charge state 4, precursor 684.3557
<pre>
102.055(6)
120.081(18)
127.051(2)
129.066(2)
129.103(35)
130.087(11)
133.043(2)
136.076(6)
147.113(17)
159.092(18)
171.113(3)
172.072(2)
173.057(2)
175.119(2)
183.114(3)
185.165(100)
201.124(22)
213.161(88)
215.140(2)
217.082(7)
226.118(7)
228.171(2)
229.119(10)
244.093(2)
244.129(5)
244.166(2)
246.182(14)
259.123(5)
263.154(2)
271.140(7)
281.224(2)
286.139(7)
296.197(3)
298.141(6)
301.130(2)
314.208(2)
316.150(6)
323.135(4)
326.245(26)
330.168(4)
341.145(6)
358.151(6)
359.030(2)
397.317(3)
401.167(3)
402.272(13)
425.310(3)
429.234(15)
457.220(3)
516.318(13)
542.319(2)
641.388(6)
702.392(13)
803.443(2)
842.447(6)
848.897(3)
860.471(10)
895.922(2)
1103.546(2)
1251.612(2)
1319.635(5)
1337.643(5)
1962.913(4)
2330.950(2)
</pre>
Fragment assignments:
147.11 y1 +K
246.18 y2 +V
402.27 y4 +GV
516.32 y5 +N
702.39 y6 +W
803.44 y7 +T
860.47 y8 +G
1103.55 y10 +NE
1337.64 y12 +SF
213.16 b2 +IV
326.25 b3 +L
425.31 b4 +V
641.39 b6 +TD
129.10 y1-H2O
130.09 y1-NH3
228.17 y2-H2O
842.45 y8-H2O
1319.64 y12-H2O
1962.91 y18-H2O
185.17 a2
397.32 a4
171.11 int. IG
172.07 int. NG
173.06 int. GD
183.11 int. VT-H2O
201.12 int. VT
217.08 int. TD
229.12 int. DI
244.09 int. NE
244.13 int. DK
271.14 int. NGV
286.14 int. DIG
296.20 int. LVT-H2O
298.14 int. VTD-H2O
301.13 int. WN
314.21 int. LVT
316.15 int. VTD
330.17 int. TDI
358.15 int. WNG
401.17 int. DIGD
429.23 int. LVTD
457.22 int. WNGV
102.06 imm. E
120.08 imm. F
159.09 imm. W
Top candidate: IVLVTDIGDIDDKSFNEGTWNGVVK
Conf.: firm
Modified residues: none
Formula: C122H192N30O41
Calculated monoisotopic mass: 2733.3861 Da
Error: +2.8 ppm
Intensity explained: 90%
Backbone bonds with an ion: 13 of 24
From protein: BMP family ABC transporter substrate-binding protein (FUT82_12460, A0AAE6M7N3)
Precursor neutral mass: 2733.394 Da
Order not shown by the fragments: I1-V2, T5-D6, I7-K13, S14-F15, N16-E17, G22-V23

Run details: Enzyme: trypsin. The instrument in this experiment was Q Exactive.